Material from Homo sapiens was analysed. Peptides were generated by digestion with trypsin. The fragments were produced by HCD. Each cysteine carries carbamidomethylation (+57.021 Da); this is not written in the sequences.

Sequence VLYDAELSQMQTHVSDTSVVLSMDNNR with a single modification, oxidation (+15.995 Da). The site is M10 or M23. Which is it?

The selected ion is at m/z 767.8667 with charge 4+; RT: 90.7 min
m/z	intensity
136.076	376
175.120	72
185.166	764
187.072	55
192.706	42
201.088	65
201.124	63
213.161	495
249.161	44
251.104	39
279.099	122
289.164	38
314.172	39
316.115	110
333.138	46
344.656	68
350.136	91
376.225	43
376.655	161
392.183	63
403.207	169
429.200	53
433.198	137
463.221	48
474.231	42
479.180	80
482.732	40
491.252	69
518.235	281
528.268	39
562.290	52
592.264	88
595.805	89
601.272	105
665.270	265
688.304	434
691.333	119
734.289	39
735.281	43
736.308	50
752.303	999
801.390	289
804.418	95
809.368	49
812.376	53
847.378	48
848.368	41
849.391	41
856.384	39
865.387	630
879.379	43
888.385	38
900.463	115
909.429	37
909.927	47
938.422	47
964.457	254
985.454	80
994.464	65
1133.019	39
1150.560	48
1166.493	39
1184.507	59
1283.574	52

So it is M23: VLYDAELSQMQTHVSDTSVVLSM(ox)DNNR. A fit to y5 at 665.270, y6 at 752.303 and y7 at 865.387 is obtained with M23 and not with M10.

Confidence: 0.99
What each peak is:
175.12 → y1 +R
289.16 → y2 +N
403.21 → y3 +N
518.24 → y4 +D
665.27 → y5 +M(ox)
333.14 → y5++
752.30 → y6 +S
376.66 → y6++
865.39 → y7 +L
433.20 → y7++
964.46 → y8 +V
482.73 → y8++
1133.02 → y20++
213.16 → b2 +VL
376.23 → b3 +Y
491.25 → b4 +D
562.29 → b5 +A
691.33 → b6 +E
804.42 → b7 +L
1150.56 → b10 +SQM
909.43 → b16++
601.27 → y5-CH4SO
688.30 → y6-CH4SO
734.29 → y6-H2O
735.28 → y6-NH3
344.66 → y6-CH4SO++
801.39 → y7-CH4SO
847.38 → y7-H2O
848.37 → y7-NH3
900.46 → y8-CH4SO
994.46 → b18-H2O++
185.17 → a2
187.07 → DA internal
201.09 → AE internal
201.12 → LS internal
251.10 → YD-CO internal
279.10 → YD internal
314.17 → AEL internal
316.12 → DAE internal
350.14 → YDA internal
392.18 → LYD internal
429.20 → DAEL internal
463.22 → LYDA internal
479.18 → YDAE internal
136.08 → imm. Y
909.93 → b16++ iso1